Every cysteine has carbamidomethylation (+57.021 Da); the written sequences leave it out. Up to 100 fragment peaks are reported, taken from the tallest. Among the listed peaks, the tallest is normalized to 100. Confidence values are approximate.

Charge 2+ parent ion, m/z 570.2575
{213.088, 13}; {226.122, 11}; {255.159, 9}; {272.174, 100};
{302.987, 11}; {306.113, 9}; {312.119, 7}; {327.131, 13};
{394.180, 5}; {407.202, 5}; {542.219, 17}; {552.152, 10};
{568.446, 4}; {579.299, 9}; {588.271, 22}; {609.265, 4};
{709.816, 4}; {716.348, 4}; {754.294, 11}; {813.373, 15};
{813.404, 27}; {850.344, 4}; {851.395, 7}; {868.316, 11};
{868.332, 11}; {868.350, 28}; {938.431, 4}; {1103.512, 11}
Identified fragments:
  213.088 int(PD)
  272.174 y2
  327.131 b4
  407.202 y8++
  542.219 int(PQGGSD)
  588.271 y6
  609.265 b7
  813.373 y8
  850.344 b10-H2O
  868.350 b10
Possible identities:
- GGPDPQGGSDPR (probable)
PTMs: none | Elemental formula: C45H70N16O19 | Calculated mass: 1138.5003 Da | Error: +0.1 ppm | Explained intensity: 57% | Bond coverage: 4 of 11

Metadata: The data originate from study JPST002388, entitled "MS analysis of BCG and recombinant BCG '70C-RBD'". The sample: organism: Mycobacterium bovis BCG; medium: Sauton medium; extract: SDS-PAGE gel band, in-gel trypsin digest. The protease used was trypsin. Spectra from TripleTOF 5600.